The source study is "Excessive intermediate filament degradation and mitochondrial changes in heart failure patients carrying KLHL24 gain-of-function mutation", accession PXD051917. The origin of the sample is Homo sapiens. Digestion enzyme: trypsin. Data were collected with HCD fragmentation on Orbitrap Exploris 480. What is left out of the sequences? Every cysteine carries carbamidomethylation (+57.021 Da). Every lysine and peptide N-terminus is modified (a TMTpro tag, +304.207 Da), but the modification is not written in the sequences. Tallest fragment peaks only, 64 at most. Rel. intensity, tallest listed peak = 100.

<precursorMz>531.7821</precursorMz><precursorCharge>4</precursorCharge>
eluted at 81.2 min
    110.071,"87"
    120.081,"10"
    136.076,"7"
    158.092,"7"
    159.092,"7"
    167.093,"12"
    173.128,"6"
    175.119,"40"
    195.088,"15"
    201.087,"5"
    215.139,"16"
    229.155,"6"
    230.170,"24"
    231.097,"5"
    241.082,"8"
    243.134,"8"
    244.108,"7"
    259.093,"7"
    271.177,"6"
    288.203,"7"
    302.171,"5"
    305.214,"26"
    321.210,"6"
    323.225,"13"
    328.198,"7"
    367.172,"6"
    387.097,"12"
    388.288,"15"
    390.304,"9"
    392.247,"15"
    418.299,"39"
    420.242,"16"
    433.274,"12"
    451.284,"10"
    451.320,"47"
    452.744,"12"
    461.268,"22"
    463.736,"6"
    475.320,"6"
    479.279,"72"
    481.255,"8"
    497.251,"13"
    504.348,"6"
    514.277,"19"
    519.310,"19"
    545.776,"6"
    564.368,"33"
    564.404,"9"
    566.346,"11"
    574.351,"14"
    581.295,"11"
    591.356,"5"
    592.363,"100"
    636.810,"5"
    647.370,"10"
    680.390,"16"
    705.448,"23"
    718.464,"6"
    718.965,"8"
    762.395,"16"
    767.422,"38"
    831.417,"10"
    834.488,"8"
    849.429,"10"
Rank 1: SSLLEEAEGHSNDK
Assignment confidence: 99%
Next best: n/a
Modified residues: only the fixed ones | Chemical formula: C77[13C]14H148N20[15N]4O33 | Calculated monoisotopic mass: 2123.0992 Da | Mass error: +0.1 ppm | Share of listed intensity explained: 61% | Backbone bonds with an ion: 13 of 13 | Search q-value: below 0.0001 | Protein: A-kinase anchor protein SPHKAP (SPHKAP, Q2M3C7) | Measured neutral mass: 2123.099 Da | Residues whose order the peaks leave open: none
Assignments:
immonium H	110.071
int GH-CO	167.093
int GH	195.088
int EA	201.087
int LE-CO	215.139
int EE-CO	231.097
int EE-H2O	241.082
int LE	243.134
int EE	259.093
whole tag	305.214
b1	392.247
a2	451.284
y1	451.320
y5++	452.744
b2-H2O	461.268
b2	479.279
y6++	481.255
y7++	545.776
a3	564.368
y2	566.346
b3-H2O	574.351
y8++	581.295
b3	592.363
y9-H2O++	636.810
y3	680.390
b4	705.448
y4	767.422
b5	834.488